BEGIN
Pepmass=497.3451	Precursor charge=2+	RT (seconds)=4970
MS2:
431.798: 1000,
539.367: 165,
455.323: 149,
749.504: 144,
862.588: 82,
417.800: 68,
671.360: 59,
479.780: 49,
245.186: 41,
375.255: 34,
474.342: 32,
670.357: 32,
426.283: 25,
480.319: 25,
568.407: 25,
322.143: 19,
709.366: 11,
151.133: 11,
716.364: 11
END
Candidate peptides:
1. GRLVLPLLL (99%)
Elemental formula: C48H88N12O10
Theoretical neutral mass: 992.6746 Da
Bond coverage: 4 of 8
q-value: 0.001
Protein match: Testican-2 (SPOCK2, Q92563)
Protein positions: 7-15
Neutral mass: 992.676 Da
Matched peaks: 245.186 (y2), 375.255 (b7(2+)), 426.283 (b4), 431.798 (b8(2+)), 455.323 (y4), 539.367 (b5), 568.407 (y5), 749.504 (b7), 862.588 (b8)

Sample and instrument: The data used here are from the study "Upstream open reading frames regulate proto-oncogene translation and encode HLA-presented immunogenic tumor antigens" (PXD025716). Species: Homo sapiens. Sample details: material: CD34-enriched hematopoietic progenitor cells from mobilized blood; clinical group: benign (no hematological malignancy); extract: HLA class I peptides (W6/32 immunoaffinity); method: nano-LC-MS/MS, Orbitrap Fusion Lumos, CID, positive. Sample preparation did not include digestion with a protease. Ion dissociation was performed by CID.